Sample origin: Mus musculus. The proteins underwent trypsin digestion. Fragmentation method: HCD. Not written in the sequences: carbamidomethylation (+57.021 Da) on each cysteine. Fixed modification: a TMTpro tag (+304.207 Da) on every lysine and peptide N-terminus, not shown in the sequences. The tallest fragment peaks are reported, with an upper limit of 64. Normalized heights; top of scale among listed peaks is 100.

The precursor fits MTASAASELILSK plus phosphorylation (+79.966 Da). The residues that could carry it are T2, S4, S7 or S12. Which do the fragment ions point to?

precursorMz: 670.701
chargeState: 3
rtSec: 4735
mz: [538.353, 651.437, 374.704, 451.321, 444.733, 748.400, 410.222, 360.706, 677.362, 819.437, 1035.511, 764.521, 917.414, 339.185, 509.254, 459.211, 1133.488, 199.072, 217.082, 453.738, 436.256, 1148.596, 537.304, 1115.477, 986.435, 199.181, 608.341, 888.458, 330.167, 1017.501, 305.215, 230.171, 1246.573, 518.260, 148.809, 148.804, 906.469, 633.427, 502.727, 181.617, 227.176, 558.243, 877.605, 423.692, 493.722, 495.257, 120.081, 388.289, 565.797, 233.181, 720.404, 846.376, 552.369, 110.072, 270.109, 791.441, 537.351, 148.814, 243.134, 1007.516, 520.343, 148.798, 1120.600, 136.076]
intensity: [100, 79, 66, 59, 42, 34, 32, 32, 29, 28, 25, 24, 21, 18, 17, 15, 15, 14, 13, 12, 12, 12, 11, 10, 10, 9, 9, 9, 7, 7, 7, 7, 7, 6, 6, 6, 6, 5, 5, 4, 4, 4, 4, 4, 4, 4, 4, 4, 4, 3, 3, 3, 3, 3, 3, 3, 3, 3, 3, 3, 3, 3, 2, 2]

Position of the modification: S4. Written out: MTAS[+79.9663]AASELILSK. Ion evidence (b2 at 537.304 and b3 at 608.341) fits S4, not T2. S4 fits b5 at 846.376 and b6 at 917.414; the alternative, S7, fails to. The evidence from y2 at 538.353, y3 at 651.437 and y4 at 764.521 fits S4 and not S12.

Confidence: 99%
Peak identities:
m/z 199.07: internal-SE-H2O
m/z 199.18: internal-LI-CO
m/z 217.08: internal-SE
m/z 227.18: internal-LI
m/z 243.13: internal-EL
m/z 305.22: whole tag
m/z 330.17: internal-SEL
m/z 436.26: b1
m/z 451.32: y1
m/z 520.34: y2-H2O
m/z 537.30: b2
m/z 538.35: y2
m/z 608.34: b3
m/z 633.43: y3-H2O
m/z 651.44: y3
m/z 677.36: b4-H3PO4
m/z 748.40: b5-H3PO4
m/z 764.52: y4
m/z 819.44: b6-H3PO4
m/z 846.38: b5
m/z 877.61: y5
m/z 906.47: b7-H3PO4
m/z 917.41: b6
m/z 986.44: b7-H2O
m/z 1035.51: b8-H3PO4
m/z 1115.48: b8-H2O
m/z 1133.49: b8
m/z 1148.60: b9-H3PO4
m/z 1246.57: b9